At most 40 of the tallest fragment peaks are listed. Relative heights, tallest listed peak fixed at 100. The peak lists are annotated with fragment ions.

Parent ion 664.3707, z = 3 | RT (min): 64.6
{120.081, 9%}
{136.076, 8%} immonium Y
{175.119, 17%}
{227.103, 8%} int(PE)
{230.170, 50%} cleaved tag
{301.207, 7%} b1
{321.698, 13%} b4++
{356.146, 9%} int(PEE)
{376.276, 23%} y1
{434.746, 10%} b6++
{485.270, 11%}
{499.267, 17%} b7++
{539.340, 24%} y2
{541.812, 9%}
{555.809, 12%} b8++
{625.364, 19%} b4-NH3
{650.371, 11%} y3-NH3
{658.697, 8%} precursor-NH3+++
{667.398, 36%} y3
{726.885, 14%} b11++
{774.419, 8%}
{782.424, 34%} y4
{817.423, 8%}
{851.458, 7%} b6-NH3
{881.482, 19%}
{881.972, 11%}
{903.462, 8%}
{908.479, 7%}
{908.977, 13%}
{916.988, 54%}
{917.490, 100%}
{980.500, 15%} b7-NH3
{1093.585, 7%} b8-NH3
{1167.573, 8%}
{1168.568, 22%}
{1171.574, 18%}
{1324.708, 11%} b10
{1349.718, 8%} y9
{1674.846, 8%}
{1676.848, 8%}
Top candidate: (+229.16)-AGQRPEELVDQYK(+229.16)
Chance of being right: 99%
Theoretical neutral mass: 1990.0889 Da; Error: +0.7 ppm; Intensity explained: 51%; Cleavages seen: 9 of 12; Protein: NAD(P)H-quinone oxidoreductase subunit I (ndhI, Q31NJ5); Position in protein: 181-193; Protein's organism: Synechococcus elongatus; Neutral mass: 1990.090 Da; Residues the ladder does not order: G2-R4, P5-E6

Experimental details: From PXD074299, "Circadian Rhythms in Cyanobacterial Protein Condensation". Species of origin: Synechococcus elongatus PCC 7942 = FACHB-805. Sample conditions: strain: PCC 7942; time: dawn; extract: soluble supernatant fraction. Digested with trypsin. Setup: Orbitrap Fusion Lumos, HCD.